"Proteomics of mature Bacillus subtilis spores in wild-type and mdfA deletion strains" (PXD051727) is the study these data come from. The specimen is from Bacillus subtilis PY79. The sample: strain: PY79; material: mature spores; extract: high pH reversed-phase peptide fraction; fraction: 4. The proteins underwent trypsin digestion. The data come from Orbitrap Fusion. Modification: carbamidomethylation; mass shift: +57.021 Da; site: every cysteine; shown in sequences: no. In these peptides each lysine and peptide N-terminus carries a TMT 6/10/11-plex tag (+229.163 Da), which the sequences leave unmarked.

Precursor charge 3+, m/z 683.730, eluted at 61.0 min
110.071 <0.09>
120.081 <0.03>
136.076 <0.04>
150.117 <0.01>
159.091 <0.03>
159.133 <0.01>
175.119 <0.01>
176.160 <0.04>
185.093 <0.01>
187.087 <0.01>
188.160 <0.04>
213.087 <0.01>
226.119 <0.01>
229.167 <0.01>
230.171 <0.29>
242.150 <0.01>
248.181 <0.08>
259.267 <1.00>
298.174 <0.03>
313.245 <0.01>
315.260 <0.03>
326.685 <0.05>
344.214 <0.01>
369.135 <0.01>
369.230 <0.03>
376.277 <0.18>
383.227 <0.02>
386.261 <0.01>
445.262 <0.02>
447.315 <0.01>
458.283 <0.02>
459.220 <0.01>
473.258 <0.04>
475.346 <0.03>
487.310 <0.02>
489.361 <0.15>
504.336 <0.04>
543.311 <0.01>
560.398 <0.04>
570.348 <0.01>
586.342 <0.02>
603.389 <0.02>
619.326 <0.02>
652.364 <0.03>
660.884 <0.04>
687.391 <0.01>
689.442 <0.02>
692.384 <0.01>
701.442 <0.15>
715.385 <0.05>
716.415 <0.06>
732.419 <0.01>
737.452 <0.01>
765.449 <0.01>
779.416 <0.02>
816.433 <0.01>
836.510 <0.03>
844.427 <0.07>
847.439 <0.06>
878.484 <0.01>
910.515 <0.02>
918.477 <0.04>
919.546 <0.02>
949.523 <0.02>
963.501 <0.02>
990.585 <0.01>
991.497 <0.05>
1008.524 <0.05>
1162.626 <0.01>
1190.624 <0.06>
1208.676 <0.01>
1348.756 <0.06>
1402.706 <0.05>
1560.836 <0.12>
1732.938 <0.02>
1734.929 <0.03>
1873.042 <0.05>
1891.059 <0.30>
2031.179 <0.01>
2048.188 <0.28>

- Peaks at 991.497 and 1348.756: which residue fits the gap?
  Gap: 357.259 | Match: lysine (K) with a TMT 6/10/11-plex tag | Residue mass: 357.258

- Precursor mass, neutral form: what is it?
  In daltons, 2048.168, from (m/z − 1.00728) × 3.

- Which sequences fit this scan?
  GGELEEFKPDIK, 0.99

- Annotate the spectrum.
  376.277 [y1]; 489.361 [y2]; 701.442 [y4]; 603.389 [y6^2]; 344.214 [b2]; 473.258 [b3]; 586.342 [b4]; 715.385 [b5]; 844.427 [b6]; 991.497 [b7]; 1348.756 [b8]; 1560.836 [b10]; 445.262 [a3]; 687.391 [a5]; 816.433 [a6]; 963.501 [a7]; 570.348 [int KPD]; 120.081 [imm F]; 230.171 [intact tag]

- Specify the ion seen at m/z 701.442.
  m/z 701.442, ion y4, the last 4 residues (PDIK), charge 1+.

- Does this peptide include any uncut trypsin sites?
  No, none.

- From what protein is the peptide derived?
  NADH dehydrogenase-like protein YumB (yumB, O05267), residues 340 to 351.

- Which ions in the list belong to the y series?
  y1, y2, y4 and y6.